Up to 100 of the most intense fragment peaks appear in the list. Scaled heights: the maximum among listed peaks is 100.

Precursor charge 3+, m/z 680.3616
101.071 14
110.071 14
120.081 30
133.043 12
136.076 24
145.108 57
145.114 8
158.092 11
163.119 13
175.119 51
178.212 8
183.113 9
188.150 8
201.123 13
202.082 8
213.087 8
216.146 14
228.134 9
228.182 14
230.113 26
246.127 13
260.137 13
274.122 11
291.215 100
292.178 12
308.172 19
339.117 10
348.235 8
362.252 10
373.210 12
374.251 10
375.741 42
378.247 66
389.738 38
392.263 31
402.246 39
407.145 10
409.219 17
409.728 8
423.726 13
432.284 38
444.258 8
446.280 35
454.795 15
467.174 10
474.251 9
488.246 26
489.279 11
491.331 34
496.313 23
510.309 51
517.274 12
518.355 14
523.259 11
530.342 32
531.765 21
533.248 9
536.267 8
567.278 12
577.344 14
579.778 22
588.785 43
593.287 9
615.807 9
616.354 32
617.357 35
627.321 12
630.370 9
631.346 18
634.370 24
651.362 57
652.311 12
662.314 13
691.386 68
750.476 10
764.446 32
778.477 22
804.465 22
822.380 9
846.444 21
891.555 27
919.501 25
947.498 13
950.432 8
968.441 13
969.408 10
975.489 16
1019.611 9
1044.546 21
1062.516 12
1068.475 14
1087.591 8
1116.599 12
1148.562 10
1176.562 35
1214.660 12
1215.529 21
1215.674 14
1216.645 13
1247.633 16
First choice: (itraq4)-RETVSEESNVLC(cam)LSK(itraq4)
P(correct): 0.99
Runners-up: none in contention
Molecular formula: C79[13C]6H147N23[15N]2O30S
Matched intensity: 30%
Cleavages seen: 10 of 14
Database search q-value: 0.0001
Residues the ladder does not order: R1-V4, S5-E6
Fragment matches: 291.215 y1, 378.247 y2, 651.362 y4, 145.108 cleaved tag, 588.785 b9 2+, 1176.562 b9, 491.331 y3, 764.446 y5, 488.246 b7 2+, 579.778 b9-H2O 2+, 531.765 b8 2+, 846.444 b6, 975.489 b7, 947.498 a7, 423.726 b6 2+, 133.043 imm C(cam), 1062.516 b8, 489.279 y7 2+, 1148.562 a9, 630.370 b4

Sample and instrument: The sample comes from Mus musculus. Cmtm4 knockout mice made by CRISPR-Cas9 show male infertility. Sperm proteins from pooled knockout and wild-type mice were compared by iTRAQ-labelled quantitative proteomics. Conditions of this sample: material: sperm; itraq mix: Cmtm4 knockout and wild type. Enzymatic digestion was performed using trypsin. Note that the instrument was Q Exactive.